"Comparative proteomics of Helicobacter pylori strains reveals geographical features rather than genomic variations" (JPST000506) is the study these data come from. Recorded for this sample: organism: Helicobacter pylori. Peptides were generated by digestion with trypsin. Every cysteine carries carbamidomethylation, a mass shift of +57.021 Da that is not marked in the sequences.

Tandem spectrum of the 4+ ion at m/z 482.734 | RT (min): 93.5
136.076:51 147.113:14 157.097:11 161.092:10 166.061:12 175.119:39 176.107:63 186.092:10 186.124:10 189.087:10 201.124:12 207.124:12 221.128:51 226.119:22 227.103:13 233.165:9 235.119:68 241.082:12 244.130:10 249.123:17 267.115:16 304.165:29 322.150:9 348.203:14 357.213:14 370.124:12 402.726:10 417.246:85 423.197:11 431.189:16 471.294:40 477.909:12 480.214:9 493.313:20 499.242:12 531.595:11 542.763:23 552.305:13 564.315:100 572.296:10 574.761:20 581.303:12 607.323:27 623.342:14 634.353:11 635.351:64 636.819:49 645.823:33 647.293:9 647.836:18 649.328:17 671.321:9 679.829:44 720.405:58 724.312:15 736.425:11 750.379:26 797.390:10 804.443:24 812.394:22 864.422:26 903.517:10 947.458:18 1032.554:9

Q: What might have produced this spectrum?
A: FTSPHPLHM[+15.9949]NDAFLER (confidence 99%)

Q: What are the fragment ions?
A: y1 (175.119) | a2 (221.128) | b2 (249.123) | y2 (304.165) | int. SPH (322.150) | int. HPL (348.203) | y3 (417.246) | int. TSPH (423.197) | y12(3+) (499.242) | y13(3+) (531.595) | y9-64(2+) (542.763) | y4 (564.315) | y9(2+) (574.761) | y5 (635.351) | b11(2+) (647.293) | y11-64(2+) (647.836) | y11-17(2+) (671.321) | y11(2+) (679.829) | int. PLHM[+15.9949]ND (724.312) | y6 (750.379) | y7 (864.422) | y8-64 (947.458)

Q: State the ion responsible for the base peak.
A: m/z 564.315 represents y4, namely the last 4 residues (FLER), charge 1+.